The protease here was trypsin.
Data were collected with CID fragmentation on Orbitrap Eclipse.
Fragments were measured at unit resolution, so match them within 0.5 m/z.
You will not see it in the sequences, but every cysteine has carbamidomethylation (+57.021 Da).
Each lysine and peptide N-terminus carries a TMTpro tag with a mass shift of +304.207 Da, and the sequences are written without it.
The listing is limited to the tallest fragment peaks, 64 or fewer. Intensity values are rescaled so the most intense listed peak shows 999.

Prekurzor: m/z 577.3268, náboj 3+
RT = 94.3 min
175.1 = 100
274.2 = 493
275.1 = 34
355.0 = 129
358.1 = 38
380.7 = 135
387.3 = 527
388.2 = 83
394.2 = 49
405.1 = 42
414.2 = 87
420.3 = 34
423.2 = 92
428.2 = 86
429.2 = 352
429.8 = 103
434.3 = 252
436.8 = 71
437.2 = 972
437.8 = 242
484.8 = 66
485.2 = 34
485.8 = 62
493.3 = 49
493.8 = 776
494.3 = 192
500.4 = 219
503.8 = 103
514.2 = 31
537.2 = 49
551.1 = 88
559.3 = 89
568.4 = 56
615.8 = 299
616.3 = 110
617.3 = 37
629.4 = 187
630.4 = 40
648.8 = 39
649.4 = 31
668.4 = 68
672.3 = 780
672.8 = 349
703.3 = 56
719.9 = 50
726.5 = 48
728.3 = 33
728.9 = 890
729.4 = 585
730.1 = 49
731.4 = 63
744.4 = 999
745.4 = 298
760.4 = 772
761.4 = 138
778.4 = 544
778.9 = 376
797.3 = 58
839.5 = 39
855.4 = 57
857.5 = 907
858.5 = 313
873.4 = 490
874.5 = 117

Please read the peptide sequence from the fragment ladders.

Since the precursor at m/z 577.3268 has charge 3+, its neutral mass is 1728.959 Da.

Beginning at water plus a proton (19.018), read the y ions from the C-terminus:
y1 175.1: +156.1 = R
y2 274.2: +99.1 = V
y3 387.3: +113.1 = L/I
y4 500.4: +113.1 = L/I
y5 629.4: +129.0 = E
y6 744.4: +115.0 = D
y7 857.5: +113.1 = L/I
Gap from the last y ion to MH+: 872.5 = an unread stretch

From the N-terminus, the b series, with one proton (1.007) as its origin:
b1 434.3: +433.3 = E with the terminal +304.21
b? 703.3: +269.0 = perhaps L/I + R (order unknown)
b? 760.4: +57.1 = G
b? 873.4: +113.0 = L/I

Together the steps give E[gap 269.0]GLLDELLVR, with each open stretch written as its mass. Leu and Ile weigh the same, so both are written L.

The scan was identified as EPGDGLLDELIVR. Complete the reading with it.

269.0: PGD, 269.101 by calculation
Calculated mass 1728.958 Da; observed 1728.959 Da.

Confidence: secure
Interpreted peaks:
y1+ 175.1
y2+ 274.2
b5++ 380.7
y3+ 387.3
y3+ M+1 388.2
y7-H2O++ 420.3
b6-H2O++ 428.2
y7++ 429.2
b1+ 434.3
b6++ 437.2
b7-H2O++ 484.8
b7++ 493.8
y4+ 500.4
b8++ 551.1
b9++ 615.8
y5+ 629.4
y5+ M+1 630.4
y12++ 648.8
b10++ 672.3
b4+ 703.3
b11-H2O++ 719.9
y6-H2O+ 726.5
b11++ 728.9
y6+ 744.4
y6+ M+1 745.4
b5+ 760.4
b5+ M+1 761.4
b12++ 778.4
y7-H2O+ 839.5
b6-H2O+ 855.4
y7+ 857.5
y7+ M+1 858.5
b6+ 873.4
b6+ M+1 874.5